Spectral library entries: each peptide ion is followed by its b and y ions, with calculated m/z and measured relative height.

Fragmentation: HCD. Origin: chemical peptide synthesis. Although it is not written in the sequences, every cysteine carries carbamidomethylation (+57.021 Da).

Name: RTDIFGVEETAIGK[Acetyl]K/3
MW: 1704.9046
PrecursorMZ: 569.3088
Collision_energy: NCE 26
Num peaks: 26
147.11 11 y1
317.17 4 b5^2
317.22 8 y2
330.21 5 y6^2
345.68 14 b6^2
373.18 4 b3
374.24 59 y3
395.22 12 b7^2
459.25 2 y8^2
459.74 9 b8^2
486.27 25 b4
487.32 50 y4
524.26 4 b9^2
558.36 44 y5
574.78 10 b10^2
633.34 25 b5
659.41 44 y6
690.36 100 b6
788.45 40 y7
789.43 75 b7
917.49 35 y8
918.47 39 b8
1047.51 17 b9
1073.58 4 y10
1148.56 1 b10
1219.60 10 b11

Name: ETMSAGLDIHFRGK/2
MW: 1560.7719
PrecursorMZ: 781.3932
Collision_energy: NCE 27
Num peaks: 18
147.11 18 y1
231.10 16 b2
360.24 10 y3
449.17 21 b4
507.30 46 y4
557.31 18 y10^2
600.83 45 y11^2
644.36 81 y5
666.35 70 y12^2
708.34 13 b13^2
716.87 18 y13^2
757.45 65 y6
805.34 14 b8
872.47 80 y7
1042.58 100 y9
1055.48 18 b10
1113.62 43 y10
1200.65 42 y11

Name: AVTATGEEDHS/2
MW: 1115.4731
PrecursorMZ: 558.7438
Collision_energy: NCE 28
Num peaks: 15
171.11 52 b2
243.11 5 y2
272.16 27 b3
343.20 8 b4
358.14 4 y3
387.65 10 y7^2
444.25 6 b5
473.69 29 y9^2
487.18 5 y4
523.23 2 y10^2
616.22 7 y5
673.24 54 y6
774.29 72 y7
845.33 41 y8
946.37 100 y9

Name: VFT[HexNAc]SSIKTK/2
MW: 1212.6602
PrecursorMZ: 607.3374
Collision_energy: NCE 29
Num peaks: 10
147.11 9 y1
247.14 100 b2
248.16 18 y2
376.26 93 y3
489.34 25 y4
557.80 6 y8^2
576.37 38 y5
663.40 55 y6
967.53 52 y7
1114.60 4 y8

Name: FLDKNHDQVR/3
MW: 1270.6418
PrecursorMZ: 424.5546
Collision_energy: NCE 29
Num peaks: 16
175.12 21 y1
261.16 9 b2
274.19 3 y2
327.67 10 y5^2
376.19 6 b3
378.20 2 b6^2
384.69 15 y6^2
402.25 27 y3
448.74 37 y7^2
506.25 100 y8^2
517.27 30 y4
549.27 2 b9^2
562.79 63 y9^2
654.33 36 y5
768.37 33 y6
896.47 1 y7

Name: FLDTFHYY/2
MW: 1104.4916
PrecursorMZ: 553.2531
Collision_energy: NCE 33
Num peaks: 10
182.08 25 y1
261.16 26 b2
345.14 14 y2
376.19 8 b3
482.20 64 y3
629.27 9 y4
730.32 22 y5
761.36 3 b6
845.35 100 y6
958.43 29 y7

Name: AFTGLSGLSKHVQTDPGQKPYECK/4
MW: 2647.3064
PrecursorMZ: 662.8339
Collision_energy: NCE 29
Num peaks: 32
147.11 3 y1
219.11 15 b2
307.14 10 y2
320.16 4 b3
348.65 2 y5^2
377.18 2 b4
436.19 2 y3
490.27 2 b5
505.24 2 y8^2
553.77 100 y9^2
599.25 1 y4
611.28 2 y10^2
661.81 1 y11^2
672.34 1 y17^3
691.35 4 y18^3
696.30 21 y5
720.36 11 y19^3
725.84 3 y12^2
758.05 4 y20^3
771.90 17 b15^2
775.37 2 y13^2
777.06 11 y21^3
810.74 16 y22^3
824.40 3 y6
843.90 3 y14^2
912.97 1 b18^2
951.46 3 y16^2
952.46 3 y7
1009.48 2 y8
1036.52 2 y18^2
1080.03 3 y19^2
1106.53 7 y9

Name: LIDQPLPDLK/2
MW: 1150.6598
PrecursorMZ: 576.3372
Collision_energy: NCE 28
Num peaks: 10
147.11 5 y1
227.18 4 b2
260.20 24 y2
341.71 12 y6^2
342.20 3 b3
470.26 5 b4
472.28 40 y4
585.36 3 y5
682.41 100 y6
925.50 8 y8

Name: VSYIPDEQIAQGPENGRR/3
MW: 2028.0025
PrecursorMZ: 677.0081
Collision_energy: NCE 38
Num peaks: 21
175.12 18 y1
187.11 9 b2
350.17 8 b3
393.20 3 y7^2
457.23 1 y8^2
492.75 5 y9^2
502.28 6 y4
549.29 4 y10^2
613.32 10 y11^2
677.84 56 y12^2
728.38 3 y6
735.36 15 y13^2
783.88 100 y14^2
785.40 14 y7
840.43 9 y15^2
913.46 4 y8
921.96 8 y16^2
932.44 3 b8
965.47 11 y17^2
984.50 5 y9
1097.58 1 y10